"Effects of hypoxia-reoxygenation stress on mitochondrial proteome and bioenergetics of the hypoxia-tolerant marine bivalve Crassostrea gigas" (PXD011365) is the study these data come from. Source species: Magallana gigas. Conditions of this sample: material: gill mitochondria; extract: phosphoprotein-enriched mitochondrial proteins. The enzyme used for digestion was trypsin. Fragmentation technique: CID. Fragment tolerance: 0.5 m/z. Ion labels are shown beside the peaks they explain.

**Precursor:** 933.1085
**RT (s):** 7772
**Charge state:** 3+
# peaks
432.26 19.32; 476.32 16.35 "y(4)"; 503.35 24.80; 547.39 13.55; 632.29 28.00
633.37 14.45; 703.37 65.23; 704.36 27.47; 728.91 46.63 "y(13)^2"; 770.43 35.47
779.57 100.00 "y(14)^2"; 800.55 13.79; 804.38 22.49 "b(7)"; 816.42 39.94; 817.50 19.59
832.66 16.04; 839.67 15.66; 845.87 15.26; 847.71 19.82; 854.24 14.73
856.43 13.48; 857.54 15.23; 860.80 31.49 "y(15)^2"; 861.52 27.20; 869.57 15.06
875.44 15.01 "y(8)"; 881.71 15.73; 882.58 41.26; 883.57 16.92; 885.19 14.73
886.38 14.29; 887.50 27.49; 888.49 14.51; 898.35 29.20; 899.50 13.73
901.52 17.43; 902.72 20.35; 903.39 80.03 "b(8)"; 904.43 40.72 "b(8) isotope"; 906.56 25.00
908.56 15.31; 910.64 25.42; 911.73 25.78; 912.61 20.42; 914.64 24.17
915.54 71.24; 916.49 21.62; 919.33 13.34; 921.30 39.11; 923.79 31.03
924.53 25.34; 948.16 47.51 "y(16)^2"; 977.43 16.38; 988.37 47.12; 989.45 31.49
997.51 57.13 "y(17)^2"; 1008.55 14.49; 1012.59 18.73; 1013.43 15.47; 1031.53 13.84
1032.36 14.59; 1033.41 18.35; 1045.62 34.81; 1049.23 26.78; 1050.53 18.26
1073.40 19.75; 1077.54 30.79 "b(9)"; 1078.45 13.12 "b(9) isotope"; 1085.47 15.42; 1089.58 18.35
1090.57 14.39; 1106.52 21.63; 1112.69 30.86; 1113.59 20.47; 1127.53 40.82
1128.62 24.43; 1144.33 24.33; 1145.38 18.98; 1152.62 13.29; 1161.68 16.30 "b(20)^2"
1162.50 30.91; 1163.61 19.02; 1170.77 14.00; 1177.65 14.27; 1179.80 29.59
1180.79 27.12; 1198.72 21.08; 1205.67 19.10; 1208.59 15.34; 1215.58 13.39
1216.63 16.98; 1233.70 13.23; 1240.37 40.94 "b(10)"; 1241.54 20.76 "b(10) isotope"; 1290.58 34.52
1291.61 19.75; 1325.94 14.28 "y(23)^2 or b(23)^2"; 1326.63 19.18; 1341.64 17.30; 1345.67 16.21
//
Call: FSDPEDIVC(pam)YTPQELNGQTISELK
Probability: 0.40
Runners-up: none of these (0.60)
Measured neutral mass: 2796.304 Da